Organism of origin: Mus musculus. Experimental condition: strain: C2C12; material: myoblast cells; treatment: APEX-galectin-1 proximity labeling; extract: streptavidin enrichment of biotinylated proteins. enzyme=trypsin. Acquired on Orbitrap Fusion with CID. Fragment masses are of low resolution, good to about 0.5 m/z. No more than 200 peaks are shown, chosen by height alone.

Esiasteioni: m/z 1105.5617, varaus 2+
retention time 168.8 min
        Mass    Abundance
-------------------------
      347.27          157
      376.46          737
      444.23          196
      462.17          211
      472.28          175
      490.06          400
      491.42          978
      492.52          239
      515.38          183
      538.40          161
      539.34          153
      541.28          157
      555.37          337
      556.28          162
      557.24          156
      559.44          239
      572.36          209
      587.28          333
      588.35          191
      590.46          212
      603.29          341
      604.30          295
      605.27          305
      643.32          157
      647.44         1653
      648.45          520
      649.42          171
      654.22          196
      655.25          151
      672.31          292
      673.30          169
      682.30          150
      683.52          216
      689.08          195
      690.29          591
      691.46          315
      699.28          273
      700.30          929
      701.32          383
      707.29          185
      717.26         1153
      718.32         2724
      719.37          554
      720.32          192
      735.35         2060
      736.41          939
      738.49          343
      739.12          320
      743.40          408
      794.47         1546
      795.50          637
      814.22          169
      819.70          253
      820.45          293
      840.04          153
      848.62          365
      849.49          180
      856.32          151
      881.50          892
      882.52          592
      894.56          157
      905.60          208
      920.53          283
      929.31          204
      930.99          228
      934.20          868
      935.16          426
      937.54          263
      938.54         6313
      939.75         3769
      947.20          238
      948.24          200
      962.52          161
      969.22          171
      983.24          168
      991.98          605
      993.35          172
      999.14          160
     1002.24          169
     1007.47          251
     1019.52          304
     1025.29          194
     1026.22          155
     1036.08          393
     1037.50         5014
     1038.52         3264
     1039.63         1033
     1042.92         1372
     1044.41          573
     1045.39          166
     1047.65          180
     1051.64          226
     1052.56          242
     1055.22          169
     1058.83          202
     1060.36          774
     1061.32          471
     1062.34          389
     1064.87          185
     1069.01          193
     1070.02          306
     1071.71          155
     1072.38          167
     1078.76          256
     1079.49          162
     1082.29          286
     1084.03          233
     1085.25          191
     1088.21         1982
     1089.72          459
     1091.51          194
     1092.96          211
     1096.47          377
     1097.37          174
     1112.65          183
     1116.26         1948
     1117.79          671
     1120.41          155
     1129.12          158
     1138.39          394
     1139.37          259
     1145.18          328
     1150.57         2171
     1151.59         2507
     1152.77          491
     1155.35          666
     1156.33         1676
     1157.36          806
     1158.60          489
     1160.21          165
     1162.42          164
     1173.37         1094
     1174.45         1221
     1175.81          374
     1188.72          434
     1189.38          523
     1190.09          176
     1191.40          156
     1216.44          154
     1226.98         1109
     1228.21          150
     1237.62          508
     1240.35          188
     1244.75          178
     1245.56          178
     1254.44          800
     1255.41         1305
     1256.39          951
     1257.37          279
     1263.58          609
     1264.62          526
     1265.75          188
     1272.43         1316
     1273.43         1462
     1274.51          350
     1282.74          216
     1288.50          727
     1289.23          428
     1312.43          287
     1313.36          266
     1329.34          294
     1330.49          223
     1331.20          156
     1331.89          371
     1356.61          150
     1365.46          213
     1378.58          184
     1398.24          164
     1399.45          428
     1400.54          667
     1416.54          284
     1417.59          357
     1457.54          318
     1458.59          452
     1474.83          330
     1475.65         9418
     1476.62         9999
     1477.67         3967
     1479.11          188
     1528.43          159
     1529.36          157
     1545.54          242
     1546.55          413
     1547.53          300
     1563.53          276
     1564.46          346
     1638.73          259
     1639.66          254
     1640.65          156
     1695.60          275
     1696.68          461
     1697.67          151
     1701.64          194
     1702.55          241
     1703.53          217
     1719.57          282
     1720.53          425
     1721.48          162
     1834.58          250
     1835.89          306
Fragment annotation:
m/z 491.42: y2+ +DK(tmt)
m/z 590.46: y3+ +V
m/z 647.44: y4+ +G
m/z 794.47: y5+ +F
m/z 881.50: y6+ +S
m/z 938.54: y7+ +G
m/z 1037.50: y8+ +V
m/z 1150.57: y9+ +I
m/z 1263.58: y10+ +L
m/z 1475.65: y12+ +PD
m/z 1638.73: y13+ +Y
m/z 934.20: y16++ +GNG
m/z 735.35: b7+
m/z 947.20: b9+ +PD
m/z 1060.36: b10+ +L
m/z 1173.37: b11+ +I
m/z 1272.43: b12+ +V
m/z 1416.54: b14+ +GS
m/z 1563.53: b15+ +F
m/z 920.53: y7-H2O+
m/z 1019.52: y8-H2O+
m/z 717.26: b7-H2O+
m/z 718.32: b7-NH3+
m/z 929.31: b9-H2O+
m/z 1156.33: b11-NH3+
m/z 1254.44: b12-H2O+
m/z 1255.41: b12-NH3+
m/z 1312.43: b13-NH3+
m/z 1546.55: b15-NH3+
m/z 492.52: y2+ isotope
m/z 648.45: y4+ isotope
m/z 719.37: b7-NH3+ isotope
m/z 736.41: b7+ isotope
m/z 795.50: y5+ isotope
m/z 882.52: y6+ isotope
m/z 1038.52: y8+ isotope
m/z 1061.32: b10+ isotope
m/z 1157.36: b11-NH3+ isotope
m/z 1256.39: b12-NH3+ isotope
m/z 1264.62: y10+ isotope
m/z 1313.36: b13-NH3+ isotope
m/z 1476.62: y12+ isotope
m/z 1547.53: b15-NH3+ isotope
m/z 1639.66: y13+ isotope
Proposed peptides:
* DLDGNGYPDLIVGSFGVDK(tmt)	99%
Molecular formula: C96[13C]4H153N22[15N]O33 | Calculated mass: 2209.1106 Da | Precursor mass error: -0.8 ppm | Intensity explained: 52% | Bond coverage: 12 of 18 | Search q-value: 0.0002 | Protein match: Integrin alpha-5 (Itga5, P11688) | Location: 468-486 | Stretches of unproven order: D1-D3, G4-G6, P8-D9, D18-K19